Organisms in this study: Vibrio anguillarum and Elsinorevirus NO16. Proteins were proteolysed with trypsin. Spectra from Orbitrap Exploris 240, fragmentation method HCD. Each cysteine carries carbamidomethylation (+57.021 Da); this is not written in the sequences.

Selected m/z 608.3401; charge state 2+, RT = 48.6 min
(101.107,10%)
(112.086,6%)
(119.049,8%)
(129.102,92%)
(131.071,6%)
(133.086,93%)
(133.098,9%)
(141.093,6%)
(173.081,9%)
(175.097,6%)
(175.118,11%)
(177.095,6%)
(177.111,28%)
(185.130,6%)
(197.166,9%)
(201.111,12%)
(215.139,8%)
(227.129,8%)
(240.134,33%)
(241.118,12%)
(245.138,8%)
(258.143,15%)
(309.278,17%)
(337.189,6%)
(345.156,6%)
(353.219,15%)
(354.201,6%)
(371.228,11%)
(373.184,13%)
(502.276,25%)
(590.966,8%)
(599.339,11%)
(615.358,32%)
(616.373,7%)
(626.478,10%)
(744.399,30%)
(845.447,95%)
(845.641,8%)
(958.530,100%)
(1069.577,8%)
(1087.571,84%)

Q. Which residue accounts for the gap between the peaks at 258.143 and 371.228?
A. gap=113.085; residue=leucine or isoleucine (L/I); residue mass=113.084

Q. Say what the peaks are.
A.
y(1)	175.118
y(4)	502.276
y(5)	615.358
y(6)	744.399
y(7)	845.447
y(8)	958.530
y(9)	1087.571
b(2)	258.143
b(3)	371.228
b(2)-18	240.134
b(2)-17	241.118
b(3)-18	353.219
b(3)-17	354.201
a(1)	101.107
internal LA	185.130
internal LT	215.139
imm. R-17	112.086

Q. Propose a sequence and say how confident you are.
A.
- KELTELAQQR (99%)

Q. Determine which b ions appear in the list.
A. b2 and b3.

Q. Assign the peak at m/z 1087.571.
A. The identity of the m/z 1087.571 peak is y(9): the last 9 residues (ELTELAQQR), charge 1+.